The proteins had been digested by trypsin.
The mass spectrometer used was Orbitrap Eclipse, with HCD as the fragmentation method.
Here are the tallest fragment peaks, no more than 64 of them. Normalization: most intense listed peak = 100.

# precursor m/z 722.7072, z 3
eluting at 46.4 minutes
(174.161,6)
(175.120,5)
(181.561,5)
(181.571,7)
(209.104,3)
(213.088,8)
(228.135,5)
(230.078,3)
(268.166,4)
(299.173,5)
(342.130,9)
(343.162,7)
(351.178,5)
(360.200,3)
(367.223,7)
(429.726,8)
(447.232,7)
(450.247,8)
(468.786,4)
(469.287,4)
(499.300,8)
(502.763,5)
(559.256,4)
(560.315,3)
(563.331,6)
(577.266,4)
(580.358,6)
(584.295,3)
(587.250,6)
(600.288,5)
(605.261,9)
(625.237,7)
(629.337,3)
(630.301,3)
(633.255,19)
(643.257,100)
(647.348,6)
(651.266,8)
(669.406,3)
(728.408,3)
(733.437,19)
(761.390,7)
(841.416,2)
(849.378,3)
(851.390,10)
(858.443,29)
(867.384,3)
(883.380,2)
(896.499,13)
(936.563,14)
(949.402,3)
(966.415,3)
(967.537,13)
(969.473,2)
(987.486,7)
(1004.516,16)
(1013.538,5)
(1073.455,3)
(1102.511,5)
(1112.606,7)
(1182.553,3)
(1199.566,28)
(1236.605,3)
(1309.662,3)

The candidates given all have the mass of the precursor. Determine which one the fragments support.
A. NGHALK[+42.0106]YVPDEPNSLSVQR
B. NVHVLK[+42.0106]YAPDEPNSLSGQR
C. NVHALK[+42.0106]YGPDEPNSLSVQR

(B)
Matches among the b and y ions: 1 for A, 19 for B and 2 for C.

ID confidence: very high
Ions assigned: 175.120 y1, 342.130 int. PDE, 351.178 b3, 360.200 y3, 367.223 b6++, 429.726 y8++, 447.232 y4, 450.247 b4, 560.315 y5, 563.331 b5, 600.288 y11++, 629.337 y6-H2O, 647.348 y6, 733.437 b6, 761.390 y7, 841.416 y8-NH3, 858.443 y8, 896.499 b7, 967.537 b8, 969.473 y9-H2O, 987.486 y9, 1102.511 y10, 1199.566 y11